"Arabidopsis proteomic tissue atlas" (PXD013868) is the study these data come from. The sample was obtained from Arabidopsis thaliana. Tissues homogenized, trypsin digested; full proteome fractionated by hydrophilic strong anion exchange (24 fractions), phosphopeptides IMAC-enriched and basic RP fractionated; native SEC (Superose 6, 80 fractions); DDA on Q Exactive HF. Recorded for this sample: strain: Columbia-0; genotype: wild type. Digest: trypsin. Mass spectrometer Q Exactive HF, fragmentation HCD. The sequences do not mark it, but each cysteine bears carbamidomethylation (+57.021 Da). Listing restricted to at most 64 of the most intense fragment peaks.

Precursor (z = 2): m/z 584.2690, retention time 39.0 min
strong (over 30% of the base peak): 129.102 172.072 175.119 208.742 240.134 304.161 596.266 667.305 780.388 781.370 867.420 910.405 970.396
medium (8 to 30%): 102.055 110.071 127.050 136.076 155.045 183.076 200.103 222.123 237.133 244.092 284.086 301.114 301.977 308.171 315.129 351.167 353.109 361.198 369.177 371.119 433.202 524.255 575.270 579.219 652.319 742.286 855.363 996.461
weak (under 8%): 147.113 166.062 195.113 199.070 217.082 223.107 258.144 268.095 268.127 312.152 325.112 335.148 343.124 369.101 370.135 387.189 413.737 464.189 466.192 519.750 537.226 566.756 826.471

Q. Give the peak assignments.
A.
| m/z | ion |
|---|---|
| 175.119 | y1 +R |
| 304.161 | y2 +E |
| 433.202 | y3 +E |
| 596.266 | y4 +Y |
| 667.305 | y5 +A |
| 780.388 | y6 +L |
| 867.420 | y7 +S |
| 996.461 | y8 +E |
| 172.072 | b2 +GN |
| 301.114 | b3 +E |
| 155.045 | b2-NH3 |
| 284.086 | b3-NH3 |
| 370.135 | b4-H2O |
| 371.119 | b4-NH3 |
| 199.070 | int(ES-H2O) |
| 217.082 | int(ES) |
| 244.092 | int(NE) |
| 102.055 | imm. E |
| 136.076 | imm. Y |

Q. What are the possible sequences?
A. GNESLAYEER (prob. 99%)
Apparently also in the isolation window: AQDLYDECR/2 at m/z 585.25, with b2 200.103, b3 315.129, y2 335.148, y3 464.189, y4 579.219, y5 742.286, y6 855.363, y7 970.396